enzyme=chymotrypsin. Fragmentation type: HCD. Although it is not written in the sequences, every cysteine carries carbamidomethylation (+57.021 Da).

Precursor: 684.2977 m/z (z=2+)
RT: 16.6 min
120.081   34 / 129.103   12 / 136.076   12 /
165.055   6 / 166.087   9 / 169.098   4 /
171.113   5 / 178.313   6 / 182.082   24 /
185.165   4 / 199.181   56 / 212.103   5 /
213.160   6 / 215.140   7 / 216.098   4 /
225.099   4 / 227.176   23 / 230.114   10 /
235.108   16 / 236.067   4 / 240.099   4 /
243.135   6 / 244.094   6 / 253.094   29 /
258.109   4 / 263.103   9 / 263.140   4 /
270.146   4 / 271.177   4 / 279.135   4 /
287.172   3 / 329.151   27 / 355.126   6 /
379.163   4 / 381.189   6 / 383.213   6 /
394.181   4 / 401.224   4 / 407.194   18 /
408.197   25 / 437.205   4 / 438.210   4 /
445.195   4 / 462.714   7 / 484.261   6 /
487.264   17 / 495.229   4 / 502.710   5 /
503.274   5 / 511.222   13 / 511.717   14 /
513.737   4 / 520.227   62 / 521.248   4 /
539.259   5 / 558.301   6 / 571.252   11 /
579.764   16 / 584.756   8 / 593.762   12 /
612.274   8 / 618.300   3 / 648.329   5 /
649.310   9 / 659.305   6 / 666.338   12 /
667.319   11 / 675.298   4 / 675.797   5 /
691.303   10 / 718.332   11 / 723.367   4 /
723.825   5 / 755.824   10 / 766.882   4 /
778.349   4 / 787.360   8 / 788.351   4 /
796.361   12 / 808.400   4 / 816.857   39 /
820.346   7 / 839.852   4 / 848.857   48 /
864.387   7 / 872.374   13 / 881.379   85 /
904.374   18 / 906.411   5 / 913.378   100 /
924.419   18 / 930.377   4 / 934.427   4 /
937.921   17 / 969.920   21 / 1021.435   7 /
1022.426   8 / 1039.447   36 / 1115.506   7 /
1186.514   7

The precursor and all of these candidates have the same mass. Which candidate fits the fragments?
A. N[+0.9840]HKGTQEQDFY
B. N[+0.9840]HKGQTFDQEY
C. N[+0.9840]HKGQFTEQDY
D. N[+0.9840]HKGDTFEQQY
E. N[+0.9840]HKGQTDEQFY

Option: A; peptide: N[+0.9840]HKGTQEQDFY.

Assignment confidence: secure
Annotation:
m/z 182.082: y1
m/z 329.151: y2
m/z 1115.506: y9
m/z 253.094: b2
m/z 381.189: b3
m/z 438.210: b4
m/z 539.259: b5
m/z 667.319: b6
m/z 796.361: b7
m/z 924.419: b8
m/z 462.714: b8(2+)
m/z 1039.447: b9
m/z 520.227: b9(2+)
m/z 1186.514: b10
m/z 593.762: b10(2+)
m/z 236.067: b2-NH3
m/z 521.248: b5-H2O
m/z 649.310: b6-H2O
m/z 778.349: b7-H2O
m/z 906.411: b8-H2O
m/z 1021.435: b9-H2O
m/z 1022.426: b9-NH3
m/z 511.222: b9-H2O(2+)
m/z 511.717: b9-NH3(2+)
m/z 584.756: b10-H2O(2+)
m/z 225.099: a2
m/z 675.298: precursor-H2O(2+)
m/z 287.172: int. KGT
m/z 120.081: immonium F
m/z 136.076: immonium Y
m/z 675.797: precursor-H2O(2+) M+1